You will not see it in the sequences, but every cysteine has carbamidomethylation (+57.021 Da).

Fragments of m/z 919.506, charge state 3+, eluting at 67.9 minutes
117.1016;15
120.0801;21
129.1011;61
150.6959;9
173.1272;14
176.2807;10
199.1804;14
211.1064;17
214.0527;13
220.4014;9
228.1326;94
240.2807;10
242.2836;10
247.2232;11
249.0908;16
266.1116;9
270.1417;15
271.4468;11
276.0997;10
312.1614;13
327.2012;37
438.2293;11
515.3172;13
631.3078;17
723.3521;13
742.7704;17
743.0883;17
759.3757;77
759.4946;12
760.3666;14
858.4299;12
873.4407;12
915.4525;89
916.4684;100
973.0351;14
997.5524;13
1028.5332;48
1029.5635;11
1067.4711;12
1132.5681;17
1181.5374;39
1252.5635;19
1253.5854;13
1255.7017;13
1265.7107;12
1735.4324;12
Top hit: VQVLDEKALVKGGYGGILGVGAGSASGPR isolated at M+1
Conf.: 90%
Also possible: none in contention
Molecular formula: C121H203N35O38; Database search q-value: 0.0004; Order taken from the database: V1-Q2, L4-I17, G21-A22, G23-R29
Fragment assignments: y7 at 631.3078, y9 at 759.3757, y10 at 858.4299, y11 at 915.4525, y12 at 1028.5332, b2 at 228.1326, b3 at 327.2012, y3-NH3 at 312.1614, b2-NH3 at 211.1064

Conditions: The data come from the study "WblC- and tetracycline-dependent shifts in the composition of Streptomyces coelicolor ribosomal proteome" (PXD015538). This sample is of Streptomyces coelicolor A3(2) origin. YEME cultures treated with 0.25 µg/ml tetracycline for 2 h; 70S ribosomes purified by sucrose gradient, urea denatured, reduced, alkylated, trypsin digested, C18 cleaned; nanoLC C18 100 min gradient, Q Exactive HCD, label-free quantification in MaxQuant. The sample: strain: A3(2); material: 70S ribosome fraction; genotype: wblC deletion mutant; treatment: tetracycline; dose: 0.25 µg/ml; time: 2 h. Proteolytic enzyme: trypsin. MS2 spectra: HCD, acquired on Q Exactive.